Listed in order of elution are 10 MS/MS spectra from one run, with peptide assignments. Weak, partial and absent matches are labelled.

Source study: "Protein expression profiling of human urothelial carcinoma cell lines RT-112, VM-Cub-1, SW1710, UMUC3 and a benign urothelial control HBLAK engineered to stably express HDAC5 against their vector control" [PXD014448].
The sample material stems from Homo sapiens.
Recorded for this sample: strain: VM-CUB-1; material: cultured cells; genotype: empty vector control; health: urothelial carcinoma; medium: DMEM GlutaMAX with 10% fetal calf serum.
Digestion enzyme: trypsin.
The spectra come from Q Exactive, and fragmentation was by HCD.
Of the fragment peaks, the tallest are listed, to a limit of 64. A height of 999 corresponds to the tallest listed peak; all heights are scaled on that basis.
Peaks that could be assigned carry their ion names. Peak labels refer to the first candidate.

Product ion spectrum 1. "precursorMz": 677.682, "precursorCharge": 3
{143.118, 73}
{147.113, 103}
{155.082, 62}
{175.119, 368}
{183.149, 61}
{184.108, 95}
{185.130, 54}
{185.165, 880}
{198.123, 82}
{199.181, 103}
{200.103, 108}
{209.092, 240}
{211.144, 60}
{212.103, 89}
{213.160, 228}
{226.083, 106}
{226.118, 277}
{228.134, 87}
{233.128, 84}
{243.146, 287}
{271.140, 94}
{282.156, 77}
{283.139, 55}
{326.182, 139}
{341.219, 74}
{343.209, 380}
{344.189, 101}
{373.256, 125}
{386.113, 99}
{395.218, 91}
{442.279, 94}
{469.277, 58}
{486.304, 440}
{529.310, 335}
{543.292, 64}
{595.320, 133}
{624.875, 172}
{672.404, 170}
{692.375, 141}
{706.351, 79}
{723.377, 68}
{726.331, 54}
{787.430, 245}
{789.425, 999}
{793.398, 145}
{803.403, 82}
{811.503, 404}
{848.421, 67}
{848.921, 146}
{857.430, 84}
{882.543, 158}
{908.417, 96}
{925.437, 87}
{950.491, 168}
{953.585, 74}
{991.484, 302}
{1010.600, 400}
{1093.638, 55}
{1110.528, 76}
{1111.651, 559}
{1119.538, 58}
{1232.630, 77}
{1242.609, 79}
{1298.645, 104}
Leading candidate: not identified

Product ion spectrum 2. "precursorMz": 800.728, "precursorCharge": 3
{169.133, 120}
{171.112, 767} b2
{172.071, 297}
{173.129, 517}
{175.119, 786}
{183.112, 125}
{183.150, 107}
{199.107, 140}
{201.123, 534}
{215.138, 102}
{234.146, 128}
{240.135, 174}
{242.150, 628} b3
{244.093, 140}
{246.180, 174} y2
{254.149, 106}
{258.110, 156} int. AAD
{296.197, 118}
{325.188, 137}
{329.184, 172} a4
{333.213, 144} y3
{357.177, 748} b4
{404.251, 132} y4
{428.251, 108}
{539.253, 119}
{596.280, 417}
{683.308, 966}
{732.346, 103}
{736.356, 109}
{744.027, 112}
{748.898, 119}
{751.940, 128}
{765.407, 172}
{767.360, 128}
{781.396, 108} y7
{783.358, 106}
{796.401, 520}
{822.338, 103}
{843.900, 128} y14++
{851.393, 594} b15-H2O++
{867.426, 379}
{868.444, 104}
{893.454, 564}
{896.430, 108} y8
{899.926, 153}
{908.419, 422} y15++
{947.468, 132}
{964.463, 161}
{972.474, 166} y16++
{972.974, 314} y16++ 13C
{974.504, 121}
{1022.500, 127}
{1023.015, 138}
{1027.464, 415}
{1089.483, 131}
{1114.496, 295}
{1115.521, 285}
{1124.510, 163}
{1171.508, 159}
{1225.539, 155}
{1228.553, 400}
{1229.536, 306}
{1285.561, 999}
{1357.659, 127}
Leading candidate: VAADVKEYERENVDTFEASVK via the M+1 peak (0.50)

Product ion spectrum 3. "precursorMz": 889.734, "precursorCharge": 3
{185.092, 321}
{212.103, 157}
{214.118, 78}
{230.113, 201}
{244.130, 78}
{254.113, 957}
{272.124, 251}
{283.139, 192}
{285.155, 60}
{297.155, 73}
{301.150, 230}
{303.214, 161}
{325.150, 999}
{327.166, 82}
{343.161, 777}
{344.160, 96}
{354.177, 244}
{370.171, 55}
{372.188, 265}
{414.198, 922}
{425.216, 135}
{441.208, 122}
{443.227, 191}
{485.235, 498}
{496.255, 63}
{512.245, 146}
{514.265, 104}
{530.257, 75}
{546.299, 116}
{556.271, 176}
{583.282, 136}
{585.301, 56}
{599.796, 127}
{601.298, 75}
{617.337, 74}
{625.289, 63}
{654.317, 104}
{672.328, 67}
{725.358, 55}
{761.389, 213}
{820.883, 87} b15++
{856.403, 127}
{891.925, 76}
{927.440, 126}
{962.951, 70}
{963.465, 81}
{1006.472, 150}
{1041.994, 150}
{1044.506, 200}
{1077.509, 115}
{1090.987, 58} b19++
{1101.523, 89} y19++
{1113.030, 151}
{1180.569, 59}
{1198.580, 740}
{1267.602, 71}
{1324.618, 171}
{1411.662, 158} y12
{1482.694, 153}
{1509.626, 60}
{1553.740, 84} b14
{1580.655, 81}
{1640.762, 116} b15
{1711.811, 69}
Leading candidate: DYADSNC(cam)LKTSGIKSQDC(cam)HSHSR via the M+1 peak (0.35) / GGPGGGMVGGGGHRPHEGPGGGMGNSSGHR (0.15)

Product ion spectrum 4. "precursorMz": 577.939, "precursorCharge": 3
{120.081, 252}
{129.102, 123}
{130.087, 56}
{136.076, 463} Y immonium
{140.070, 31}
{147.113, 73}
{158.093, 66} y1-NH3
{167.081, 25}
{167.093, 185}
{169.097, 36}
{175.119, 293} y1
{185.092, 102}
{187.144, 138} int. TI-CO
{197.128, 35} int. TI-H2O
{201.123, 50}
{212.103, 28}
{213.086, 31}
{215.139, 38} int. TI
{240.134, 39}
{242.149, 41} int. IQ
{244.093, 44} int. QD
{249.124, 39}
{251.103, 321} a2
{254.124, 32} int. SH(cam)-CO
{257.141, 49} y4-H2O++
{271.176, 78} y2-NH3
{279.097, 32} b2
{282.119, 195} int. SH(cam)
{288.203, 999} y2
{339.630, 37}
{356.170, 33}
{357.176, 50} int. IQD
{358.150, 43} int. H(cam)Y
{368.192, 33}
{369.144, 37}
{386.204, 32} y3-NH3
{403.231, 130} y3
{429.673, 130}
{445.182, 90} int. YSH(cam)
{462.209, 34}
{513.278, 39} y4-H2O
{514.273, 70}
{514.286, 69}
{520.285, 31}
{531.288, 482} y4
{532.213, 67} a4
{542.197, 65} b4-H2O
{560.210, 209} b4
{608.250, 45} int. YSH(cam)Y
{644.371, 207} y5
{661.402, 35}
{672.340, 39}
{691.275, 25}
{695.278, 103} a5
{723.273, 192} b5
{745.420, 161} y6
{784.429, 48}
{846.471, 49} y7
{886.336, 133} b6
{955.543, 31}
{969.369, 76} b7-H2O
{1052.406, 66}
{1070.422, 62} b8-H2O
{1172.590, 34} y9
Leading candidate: DYSH(cam)YYTTIQDLR (0.50) / (cam)-DYSHYYTTIQDLR (0.25)

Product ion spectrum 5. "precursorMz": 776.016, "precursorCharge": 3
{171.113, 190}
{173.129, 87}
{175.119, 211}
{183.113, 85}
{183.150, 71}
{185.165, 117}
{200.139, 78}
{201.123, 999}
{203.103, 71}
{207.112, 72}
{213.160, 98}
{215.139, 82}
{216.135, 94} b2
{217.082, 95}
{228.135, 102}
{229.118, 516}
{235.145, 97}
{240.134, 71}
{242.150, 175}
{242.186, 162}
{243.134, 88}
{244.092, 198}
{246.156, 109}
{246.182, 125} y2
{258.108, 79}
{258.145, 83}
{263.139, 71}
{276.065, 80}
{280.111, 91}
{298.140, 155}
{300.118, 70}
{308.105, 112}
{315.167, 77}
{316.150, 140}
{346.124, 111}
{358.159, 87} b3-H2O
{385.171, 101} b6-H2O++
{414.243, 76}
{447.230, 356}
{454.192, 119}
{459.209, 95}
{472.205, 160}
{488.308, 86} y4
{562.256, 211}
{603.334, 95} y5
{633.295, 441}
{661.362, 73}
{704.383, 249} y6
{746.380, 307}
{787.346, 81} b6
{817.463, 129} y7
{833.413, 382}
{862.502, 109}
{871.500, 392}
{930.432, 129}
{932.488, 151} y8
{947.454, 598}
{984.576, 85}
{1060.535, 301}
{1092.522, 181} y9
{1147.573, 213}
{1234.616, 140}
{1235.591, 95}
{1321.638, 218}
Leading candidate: SKC(cam)FYTTDTEC(cam)DLTDEIVK via the M+1 peak (0.90)
Modified residues: carbamidomethylation on C3 and carbamidomethylation on C11
Chemical formula: C98H153N23O38S2
Backbone bonds with an ion: 9 of 18
Source protein: Tissue factor (F3, P13726)
Protein's organism: Homo sapiens
Order taken from the database: S1-K2, C3-T6, T7-E10, E16-I17, V18-K19

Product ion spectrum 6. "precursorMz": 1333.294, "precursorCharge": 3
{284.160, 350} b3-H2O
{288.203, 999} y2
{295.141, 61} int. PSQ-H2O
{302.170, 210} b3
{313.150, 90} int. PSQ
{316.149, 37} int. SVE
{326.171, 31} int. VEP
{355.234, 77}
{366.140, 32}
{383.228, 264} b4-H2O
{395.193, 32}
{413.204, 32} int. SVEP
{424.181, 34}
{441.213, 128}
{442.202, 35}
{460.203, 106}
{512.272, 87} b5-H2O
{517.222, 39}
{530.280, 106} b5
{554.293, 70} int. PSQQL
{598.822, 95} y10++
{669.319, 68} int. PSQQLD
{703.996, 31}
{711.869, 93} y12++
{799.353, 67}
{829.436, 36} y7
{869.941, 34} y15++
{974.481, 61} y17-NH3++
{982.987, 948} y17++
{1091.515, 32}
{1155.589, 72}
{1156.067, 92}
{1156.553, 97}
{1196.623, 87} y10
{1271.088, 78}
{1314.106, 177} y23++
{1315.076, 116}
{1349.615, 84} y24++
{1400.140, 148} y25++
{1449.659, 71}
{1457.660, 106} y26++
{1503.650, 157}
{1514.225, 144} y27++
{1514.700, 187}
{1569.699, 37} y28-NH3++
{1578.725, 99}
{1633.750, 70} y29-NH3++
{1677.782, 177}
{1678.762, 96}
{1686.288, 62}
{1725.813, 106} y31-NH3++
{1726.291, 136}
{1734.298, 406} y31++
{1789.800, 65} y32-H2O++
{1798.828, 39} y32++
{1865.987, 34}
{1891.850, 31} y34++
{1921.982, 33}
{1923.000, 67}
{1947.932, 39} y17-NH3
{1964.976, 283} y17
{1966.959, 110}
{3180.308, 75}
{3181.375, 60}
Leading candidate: TLSVEPSQQLDTASTEETDPETSQPEPNRPSELDLR via the M+1 peak (0.90)
Modified residues: none
Chemical formula: C165H266N46O69
Backbone bonds with an ion: 15 of 35
Source protein: Gem-associated protein 5 (GEMIN5, Q8TEQ6)
Protein's organism: Homo sapiens
Order taken from the database: T1-L2, P6-Q9, S14-D19, P20-E21, T22-Q24, P25-E26, P27-R29, P30-D34, L35-R36

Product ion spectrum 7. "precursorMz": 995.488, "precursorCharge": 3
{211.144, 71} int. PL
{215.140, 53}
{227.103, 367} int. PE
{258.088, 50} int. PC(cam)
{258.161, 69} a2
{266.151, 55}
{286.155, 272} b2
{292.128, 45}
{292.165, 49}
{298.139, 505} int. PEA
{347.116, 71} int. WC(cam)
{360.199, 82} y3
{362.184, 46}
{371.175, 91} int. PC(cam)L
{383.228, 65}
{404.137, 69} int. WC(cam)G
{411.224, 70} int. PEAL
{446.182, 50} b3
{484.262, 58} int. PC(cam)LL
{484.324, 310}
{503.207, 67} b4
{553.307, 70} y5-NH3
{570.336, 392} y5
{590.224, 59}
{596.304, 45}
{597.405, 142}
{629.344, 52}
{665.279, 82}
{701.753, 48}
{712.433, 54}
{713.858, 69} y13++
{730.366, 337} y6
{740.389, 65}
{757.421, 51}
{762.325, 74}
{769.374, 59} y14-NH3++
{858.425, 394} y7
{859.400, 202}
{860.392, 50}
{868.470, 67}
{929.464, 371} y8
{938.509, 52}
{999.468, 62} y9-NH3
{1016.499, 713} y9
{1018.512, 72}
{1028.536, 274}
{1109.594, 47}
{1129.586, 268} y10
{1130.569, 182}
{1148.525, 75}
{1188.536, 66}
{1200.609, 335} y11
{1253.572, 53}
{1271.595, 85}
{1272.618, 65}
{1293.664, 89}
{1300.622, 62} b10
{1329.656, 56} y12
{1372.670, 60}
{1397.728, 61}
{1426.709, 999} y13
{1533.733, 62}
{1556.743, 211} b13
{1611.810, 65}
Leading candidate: VWC(cam)GWKPC(cam)LLAGQPEALSAQC(cam)PLGQR via the M+2 peak (0.98)
Modified residues: carbamidomethylation on C3, carbamidomethylation on C8 and carbamidomethylation on C21
Chemical formula: C131H204N38O36S3
Backbone bonds with an ion: 14 of 25
Source protein: Protein jagged-2 (JAG2, Q9Y219)
Protein's organism: Homo sapiens
Order taken from the database: V1-W2, W5-L10, A11-Q13, P22-L23, G24-R26

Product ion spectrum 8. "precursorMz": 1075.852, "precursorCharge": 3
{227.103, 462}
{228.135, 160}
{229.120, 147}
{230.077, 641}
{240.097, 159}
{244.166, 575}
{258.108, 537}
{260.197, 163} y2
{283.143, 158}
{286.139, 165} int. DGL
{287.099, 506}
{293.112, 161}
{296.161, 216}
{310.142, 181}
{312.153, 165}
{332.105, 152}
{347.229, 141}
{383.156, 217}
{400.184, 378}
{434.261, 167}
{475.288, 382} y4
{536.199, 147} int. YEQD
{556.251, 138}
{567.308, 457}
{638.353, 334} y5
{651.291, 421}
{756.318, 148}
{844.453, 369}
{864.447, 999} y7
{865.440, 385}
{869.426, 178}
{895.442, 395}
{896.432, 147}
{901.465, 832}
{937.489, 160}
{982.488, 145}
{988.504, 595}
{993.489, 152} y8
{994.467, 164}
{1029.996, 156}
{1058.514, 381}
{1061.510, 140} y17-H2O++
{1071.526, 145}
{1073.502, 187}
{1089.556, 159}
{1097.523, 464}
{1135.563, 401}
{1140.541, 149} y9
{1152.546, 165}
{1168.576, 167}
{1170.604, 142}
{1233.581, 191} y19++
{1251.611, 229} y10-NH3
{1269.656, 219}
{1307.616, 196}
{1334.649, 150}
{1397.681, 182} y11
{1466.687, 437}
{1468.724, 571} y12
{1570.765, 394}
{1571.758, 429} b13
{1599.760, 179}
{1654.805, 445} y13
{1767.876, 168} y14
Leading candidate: VIN(deam)DGLFYYEQDLWAEKFEPEYSQIK (0.40) / VINDGLFYYEQDLWAEKFEPEYSQIK via the M+1 peak (0.30) / VINDGLFYYEQ(deam)DLWAEKFEPEYSQIK (0.15)
Source protein: La-related protein 1 (LARP1, Q6PKG0)
Protein's organism: Homo sapiens

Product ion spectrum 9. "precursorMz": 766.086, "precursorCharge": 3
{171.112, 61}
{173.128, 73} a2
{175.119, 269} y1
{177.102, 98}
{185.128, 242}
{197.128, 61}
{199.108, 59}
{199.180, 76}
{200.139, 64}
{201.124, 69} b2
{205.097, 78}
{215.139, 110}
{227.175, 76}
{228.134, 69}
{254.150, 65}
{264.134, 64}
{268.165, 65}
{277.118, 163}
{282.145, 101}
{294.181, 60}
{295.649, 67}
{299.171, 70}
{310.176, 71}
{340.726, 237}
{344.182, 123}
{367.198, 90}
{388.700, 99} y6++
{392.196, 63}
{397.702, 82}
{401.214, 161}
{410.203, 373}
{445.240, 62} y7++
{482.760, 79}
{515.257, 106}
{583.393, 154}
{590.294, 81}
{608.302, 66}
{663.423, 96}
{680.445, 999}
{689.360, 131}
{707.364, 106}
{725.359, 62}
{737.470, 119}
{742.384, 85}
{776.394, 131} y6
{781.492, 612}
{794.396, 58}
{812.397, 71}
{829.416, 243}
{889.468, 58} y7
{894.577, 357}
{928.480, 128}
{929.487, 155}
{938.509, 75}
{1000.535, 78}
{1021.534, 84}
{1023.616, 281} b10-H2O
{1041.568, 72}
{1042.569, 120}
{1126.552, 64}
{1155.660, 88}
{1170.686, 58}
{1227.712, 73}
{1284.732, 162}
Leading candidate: LSDRLKSLGAEHVITEEELR via the M+1 peak (0.25)

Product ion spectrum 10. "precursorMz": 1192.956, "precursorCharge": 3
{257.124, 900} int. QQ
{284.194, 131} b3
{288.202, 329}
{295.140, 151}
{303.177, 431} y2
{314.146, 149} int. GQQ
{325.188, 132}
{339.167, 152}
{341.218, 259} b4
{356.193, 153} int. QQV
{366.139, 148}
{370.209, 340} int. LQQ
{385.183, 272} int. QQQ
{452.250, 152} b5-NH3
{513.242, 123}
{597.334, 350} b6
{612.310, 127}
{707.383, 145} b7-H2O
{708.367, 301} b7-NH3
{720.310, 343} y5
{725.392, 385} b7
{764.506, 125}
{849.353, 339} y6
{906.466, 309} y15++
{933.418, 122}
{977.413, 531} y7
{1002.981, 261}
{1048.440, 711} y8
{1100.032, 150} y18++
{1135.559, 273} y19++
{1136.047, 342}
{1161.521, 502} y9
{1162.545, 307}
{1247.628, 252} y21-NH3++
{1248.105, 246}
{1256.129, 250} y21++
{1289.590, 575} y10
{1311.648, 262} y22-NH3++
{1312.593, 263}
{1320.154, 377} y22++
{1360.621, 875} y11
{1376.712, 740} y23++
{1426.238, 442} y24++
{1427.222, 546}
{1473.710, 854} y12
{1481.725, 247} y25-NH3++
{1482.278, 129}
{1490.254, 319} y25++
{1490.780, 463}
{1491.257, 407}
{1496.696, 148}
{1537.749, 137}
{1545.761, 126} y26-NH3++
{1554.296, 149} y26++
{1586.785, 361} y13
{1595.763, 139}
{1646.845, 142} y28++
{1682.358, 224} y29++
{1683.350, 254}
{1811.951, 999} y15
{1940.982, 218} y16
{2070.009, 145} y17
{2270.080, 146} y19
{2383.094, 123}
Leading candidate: LVAGQQQVLQQLAEEEPKLLAQLAQEC(cam)QEQR via the M+1 peak (0.99)
Modified residues: carbamidomethylation on C27
Chemical formula: C152H255N45O52S
Backbone bonds with an ion: 24 of 30
Source protein: 1-phosphatidylinositol 4,5-bisphosphate phosphodiesterase beta-3 (PLCB3, Q01970)
Protein's organism: Homo sapiens
Order taken from the database: L1-V2, Q11-L12, P17-K18, C27-E29, Q30-R31